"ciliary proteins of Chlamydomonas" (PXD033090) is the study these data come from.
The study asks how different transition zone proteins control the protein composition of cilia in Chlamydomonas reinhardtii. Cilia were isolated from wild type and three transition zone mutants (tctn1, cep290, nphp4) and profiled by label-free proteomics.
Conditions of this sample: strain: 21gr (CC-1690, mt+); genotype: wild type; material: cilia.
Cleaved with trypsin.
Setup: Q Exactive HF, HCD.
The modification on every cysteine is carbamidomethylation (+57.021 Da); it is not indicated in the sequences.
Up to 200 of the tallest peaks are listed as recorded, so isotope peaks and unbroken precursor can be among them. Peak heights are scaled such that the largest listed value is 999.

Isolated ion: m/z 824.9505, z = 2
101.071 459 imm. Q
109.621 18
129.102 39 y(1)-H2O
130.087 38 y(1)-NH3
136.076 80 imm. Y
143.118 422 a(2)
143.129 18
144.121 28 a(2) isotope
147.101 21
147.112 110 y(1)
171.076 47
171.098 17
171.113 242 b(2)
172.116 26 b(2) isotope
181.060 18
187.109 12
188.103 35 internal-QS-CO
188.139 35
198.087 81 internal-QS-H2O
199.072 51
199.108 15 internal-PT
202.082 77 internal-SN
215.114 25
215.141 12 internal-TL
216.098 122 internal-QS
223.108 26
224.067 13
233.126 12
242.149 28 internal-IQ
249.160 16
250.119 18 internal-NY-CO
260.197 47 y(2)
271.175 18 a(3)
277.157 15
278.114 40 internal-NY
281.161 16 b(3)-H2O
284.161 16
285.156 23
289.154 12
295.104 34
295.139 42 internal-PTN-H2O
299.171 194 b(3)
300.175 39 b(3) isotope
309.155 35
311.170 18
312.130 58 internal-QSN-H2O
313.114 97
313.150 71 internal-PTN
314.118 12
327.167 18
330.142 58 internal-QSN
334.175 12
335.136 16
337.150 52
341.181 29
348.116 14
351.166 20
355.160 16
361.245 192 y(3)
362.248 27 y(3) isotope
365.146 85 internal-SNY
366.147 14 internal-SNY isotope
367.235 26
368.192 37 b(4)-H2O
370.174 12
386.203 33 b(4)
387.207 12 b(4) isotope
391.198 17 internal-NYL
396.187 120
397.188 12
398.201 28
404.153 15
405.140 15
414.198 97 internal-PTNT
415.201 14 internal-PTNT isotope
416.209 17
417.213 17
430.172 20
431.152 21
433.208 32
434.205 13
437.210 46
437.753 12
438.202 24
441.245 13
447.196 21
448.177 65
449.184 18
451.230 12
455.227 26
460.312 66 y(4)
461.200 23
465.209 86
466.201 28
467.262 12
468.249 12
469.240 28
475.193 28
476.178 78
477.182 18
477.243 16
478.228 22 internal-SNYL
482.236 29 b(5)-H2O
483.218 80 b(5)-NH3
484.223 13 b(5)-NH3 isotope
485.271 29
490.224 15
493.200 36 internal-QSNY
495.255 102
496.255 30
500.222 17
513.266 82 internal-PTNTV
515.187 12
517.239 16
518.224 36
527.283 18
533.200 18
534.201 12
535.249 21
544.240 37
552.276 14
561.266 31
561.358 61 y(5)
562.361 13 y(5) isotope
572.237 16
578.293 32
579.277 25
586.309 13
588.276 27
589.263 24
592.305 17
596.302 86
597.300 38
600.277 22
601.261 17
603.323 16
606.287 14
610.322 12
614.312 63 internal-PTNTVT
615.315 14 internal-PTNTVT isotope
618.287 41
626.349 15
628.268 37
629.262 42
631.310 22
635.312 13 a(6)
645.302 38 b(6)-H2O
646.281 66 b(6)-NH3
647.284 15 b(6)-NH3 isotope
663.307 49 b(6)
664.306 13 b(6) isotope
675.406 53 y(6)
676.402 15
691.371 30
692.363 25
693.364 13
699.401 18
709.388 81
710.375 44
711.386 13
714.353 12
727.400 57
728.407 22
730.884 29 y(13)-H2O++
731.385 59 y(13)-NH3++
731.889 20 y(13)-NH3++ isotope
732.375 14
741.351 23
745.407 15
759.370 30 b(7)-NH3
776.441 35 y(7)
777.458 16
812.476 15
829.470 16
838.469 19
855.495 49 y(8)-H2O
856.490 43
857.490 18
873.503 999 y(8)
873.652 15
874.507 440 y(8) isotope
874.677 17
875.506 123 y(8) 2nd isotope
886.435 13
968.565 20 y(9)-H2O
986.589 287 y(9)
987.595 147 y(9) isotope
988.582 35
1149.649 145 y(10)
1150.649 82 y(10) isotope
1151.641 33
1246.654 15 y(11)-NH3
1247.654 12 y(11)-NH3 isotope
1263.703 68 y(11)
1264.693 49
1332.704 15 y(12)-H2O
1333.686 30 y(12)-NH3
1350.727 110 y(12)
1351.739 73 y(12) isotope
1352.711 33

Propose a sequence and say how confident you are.
GIQSNYLPTNTVTLK
Confidence: 99%

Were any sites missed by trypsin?
There are none.